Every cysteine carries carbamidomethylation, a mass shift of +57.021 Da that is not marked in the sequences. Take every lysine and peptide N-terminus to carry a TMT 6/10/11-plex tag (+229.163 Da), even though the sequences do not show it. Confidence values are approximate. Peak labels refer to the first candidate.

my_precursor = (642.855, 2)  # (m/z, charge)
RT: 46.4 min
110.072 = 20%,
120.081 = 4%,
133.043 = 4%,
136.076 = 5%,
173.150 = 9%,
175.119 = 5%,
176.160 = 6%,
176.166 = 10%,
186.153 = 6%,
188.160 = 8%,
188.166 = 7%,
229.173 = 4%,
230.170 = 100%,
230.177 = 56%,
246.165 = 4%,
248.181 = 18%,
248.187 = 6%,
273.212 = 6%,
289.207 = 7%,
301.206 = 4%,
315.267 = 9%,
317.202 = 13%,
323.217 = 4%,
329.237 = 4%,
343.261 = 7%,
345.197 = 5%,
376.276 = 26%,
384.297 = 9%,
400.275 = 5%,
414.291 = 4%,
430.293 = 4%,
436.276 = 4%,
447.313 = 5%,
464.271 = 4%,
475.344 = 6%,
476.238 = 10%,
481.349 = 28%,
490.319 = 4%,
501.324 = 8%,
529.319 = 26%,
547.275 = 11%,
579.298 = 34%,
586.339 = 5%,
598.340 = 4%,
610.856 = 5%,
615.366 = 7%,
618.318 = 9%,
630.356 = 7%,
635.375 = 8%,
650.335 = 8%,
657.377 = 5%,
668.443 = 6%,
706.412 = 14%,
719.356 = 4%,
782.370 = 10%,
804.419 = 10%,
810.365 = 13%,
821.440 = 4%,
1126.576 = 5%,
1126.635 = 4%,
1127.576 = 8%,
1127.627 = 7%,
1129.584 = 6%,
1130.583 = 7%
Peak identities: y1 = 376.276, y2 = 475.344, y3 = 635.375, y4 = 706.412, y5 = 821.440, b1 = 317.202, b2 = 464.271, b3 = 579.298, b4 = 650.335, b5 = 810.365, y4-NH3^2 = 345.197, y5-NH3 = 804.419, a1 = 289.207, a2 = 436.276, a5 = 782.370, imm. F = 120.081, imm. C(cam) = 133.043, tag ion = 230.170
Call: SFDACVK
Probability: 99%
Modifications: only the fixed ones
Chemical formula: C51[13C]8H95N11[15N]2O16S
Monoisotopic mass: 1283.6950 Da
Matched intensity: 41%
Taxon: Homo sapiens

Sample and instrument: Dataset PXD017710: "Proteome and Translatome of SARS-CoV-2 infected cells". Species of origin: Homo sapiens. Human cells were infected with SARS-CoV-2 and their proteome and translatome were profiled at 2, 6, 10 and 24 hours after infection. Samples were multiplexed with TMT labelling, with a bridge channel of control sample, and the pooled multiplex was fractionated by high-pH reversed-phase chromatography. The sample: run type: fraction series; material: cells; fraction: 5. Protease used: trypsin. How were the spectra acquired? On Q Exactive HF, using HCD.